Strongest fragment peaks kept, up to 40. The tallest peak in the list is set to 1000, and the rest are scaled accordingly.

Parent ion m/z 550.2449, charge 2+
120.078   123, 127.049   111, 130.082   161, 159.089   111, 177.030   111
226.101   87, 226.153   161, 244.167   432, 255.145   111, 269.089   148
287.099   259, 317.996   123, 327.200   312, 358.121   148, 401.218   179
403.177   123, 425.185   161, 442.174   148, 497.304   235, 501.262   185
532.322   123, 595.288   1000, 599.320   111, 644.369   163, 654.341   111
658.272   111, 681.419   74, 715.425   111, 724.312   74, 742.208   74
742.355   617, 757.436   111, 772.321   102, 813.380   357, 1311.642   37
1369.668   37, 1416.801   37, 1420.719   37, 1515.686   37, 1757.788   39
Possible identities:
1. DGNAFGLT(ph)PK, probability 0.99
PTMs: phosphorylation on T8
Formula: C45H71N12O18P
Calculated monoisotopic mass: 1098.4747 Da
Precursor mass error: +0.5 ppm
Intensity explained: 62%
Backbone bonds with an ion: 5 of 9
Measured neutral mass: 1098.475 Da
Residues whose order the peaks leave open: D1-N3, G6-L7, P9-K10
Assigned peaks: imm(F) = 120.078, y2 = 244.167, b3-H2O = 269.089, b3 = 287.099, y3-H3PO4 = 327.200, y3 = 425.185, y5-H3PO4 = 497.304, p-H3PO4(2+) = 501.262, y5 = 595.288, y6-H3PO4 = 644.369, b7-NH3 = 658.272, y7-H3PO4 = 715.425, y6 = 742.355, y7 = 813.380

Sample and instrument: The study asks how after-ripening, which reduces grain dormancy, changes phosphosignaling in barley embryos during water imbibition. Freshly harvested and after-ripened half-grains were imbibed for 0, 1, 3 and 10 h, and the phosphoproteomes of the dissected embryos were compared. Sample details: organism: Hordeum vulgare; strain: Golden Promise; material: embryo; extract: phosphopeptide enrichment (HAMMOC, titania). Proteolysis: trypsin. The instrument used was TripleTOF 5600.